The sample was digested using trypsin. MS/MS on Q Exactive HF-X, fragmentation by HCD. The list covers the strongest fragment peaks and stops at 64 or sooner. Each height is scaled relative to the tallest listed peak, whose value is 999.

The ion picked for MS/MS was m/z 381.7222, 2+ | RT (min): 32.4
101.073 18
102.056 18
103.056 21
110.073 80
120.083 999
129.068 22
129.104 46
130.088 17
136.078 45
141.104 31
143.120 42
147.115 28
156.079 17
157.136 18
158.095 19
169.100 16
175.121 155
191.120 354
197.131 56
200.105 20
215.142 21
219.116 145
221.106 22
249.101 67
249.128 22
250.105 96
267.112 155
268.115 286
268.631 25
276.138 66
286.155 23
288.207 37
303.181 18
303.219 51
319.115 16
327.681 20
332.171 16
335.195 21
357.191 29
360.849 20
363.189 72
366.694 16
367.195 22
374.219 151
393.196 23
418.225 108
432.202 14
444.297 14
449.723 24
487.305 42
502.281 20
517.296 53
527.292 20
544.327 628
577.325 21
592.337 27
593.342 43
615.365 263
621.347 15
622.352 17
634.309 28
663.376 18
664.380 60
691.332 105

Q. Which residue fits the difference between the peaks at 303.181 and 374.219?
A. The gap amounts to 71.038; the matching residue is alanine (A) at residue mass 71.037.

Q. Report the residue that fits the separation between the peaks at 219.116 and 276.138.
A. The spacing of 57.022 matches glycine (G), whose residue mass is 57.021.

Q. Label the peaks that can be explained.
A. y1 175.121; y2 303.181; y3 374.219; y4 487.305; y5 544.327; y6 615.365; b2 219.116; b3 276.138; y1-NH3 158.095; y2-NH3 286.155; y3-NH3 357.191; a2 191.120; internal AG 129.068; internal AQ 200.105; imm Q 101.073; imm F 120.083

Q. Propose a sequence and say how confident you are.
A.
1) FAGIAQR (confidence 0.99)

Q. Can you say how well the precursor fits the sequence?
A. By calculation the m/z is 381.7165, which means an error of +15.0 ppm.

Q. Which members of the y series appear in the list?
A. y1, y2, y3, y4, y5 and y6.

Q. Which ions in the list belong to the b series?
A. b2 and b3.

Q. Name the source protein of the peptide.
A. Octanoyl-[GcvH]:protein N-octanoyltransferase (lipL, A0AAW8RB40, Carnobacterium divergens), residues 163 to 169; it is shared, with other genes numbering 1.